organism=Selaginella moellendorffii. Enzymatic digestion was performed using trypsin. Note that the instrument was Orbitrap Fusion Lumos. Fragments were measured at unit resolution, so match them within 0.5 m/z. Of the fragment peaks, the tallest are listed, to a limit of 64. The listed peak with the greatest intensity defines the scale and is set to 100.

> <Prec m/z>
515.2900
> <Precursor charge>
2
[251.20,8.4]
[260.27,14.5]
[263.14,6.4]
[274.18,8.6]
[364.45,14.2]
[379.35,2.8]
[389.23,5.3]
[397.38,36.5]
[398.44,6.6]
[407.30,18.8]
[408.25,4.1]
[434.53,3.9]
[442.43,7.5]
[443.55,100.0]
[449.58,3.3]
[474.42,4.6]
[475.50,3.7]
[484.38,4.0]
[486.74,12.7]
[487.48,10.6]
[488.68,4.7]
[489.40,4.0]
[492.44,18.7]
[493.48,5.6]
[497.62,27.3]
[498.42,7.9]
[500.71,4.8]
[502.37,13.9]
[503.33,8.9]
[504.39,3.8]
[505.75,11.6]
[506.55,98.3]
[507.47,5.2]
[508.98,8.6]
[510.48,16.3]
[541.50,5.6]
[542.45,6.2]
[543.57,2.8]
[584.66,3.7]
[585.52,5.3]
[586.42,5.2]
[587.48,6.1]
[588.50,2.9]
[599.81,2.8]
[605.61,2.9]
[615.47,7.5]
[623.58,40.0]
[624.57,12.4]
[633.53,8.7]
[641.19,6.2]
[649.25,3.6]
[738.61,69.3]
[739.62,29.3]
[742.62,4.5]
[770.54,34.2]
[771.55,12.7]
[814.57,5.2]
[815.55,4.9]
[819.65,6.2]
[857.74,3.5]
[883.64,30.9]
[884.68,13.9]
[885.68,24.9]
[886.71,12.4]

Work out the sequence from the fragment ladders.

Precursor m/z 515.2900 at 2+ works out to 1028.565 Da neutral mass.

The y ladder begins at 19.018 (water plus a proton) and is read from the C-terminus:
y2 260.27: +241.25 = a gap that fits K/Q + L/I (order open)
y3 397.38: +137.11 = H
y4 510.48: +113.10 = L/I
y5 623.58: +113.10 = L/I
y6 738.61: +115.03 = D
y7 885.68: +147.07 = F
From the last y ion to the intact peptide (MH+): 143.89 = a gap that fits G + S (order open)

Stepping through the b ions from the N-terminus, beginning from a proton (1.007):
b 407.30: +406.29 = an open gap
b 633.53: +226.23 = a gap that fits E + P, or L/I + L/I (order open)
b 770.54: +137.01 = H
b 883.64: +113.10 = L/I
Delta (MH+ - H2O - last b): 127.92 = K/Q

Together the steps give <gap 143.89>FDLLHL(K/Q), with each open stretch written as its mass. Leu and Ile weigh the same, so both are written L.

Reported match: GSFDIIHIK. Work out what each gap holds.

Gap 143.89 -> GS (144.053)
The peptide's calculated mass is 1028.565 Da.

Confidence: almost certain, 99%
Ion assignments: 260.27 y2, 274.18 b3-H2O, 389.23 b4-H2O, 397.38 y3, 398.44 y3 iso1, 407.30 b4, 408.25 b4 iso1, 443.55 y7^2, 492.44 y4-H2O or a5, 502.37 b5-H2O, 506.55 p-H2O^2, 510.48 y4, 615.47 b6-H2O, 623.58 y5, 624.57 y5 iso1, 633.53 b6, 738.61 y6, 739.62 y6 iso1, 770.54 b7, 771.55 b7 iso1, 883.64 b8, 884.68 b8 iso1, 885.68 y7, 886.71 y7 iso1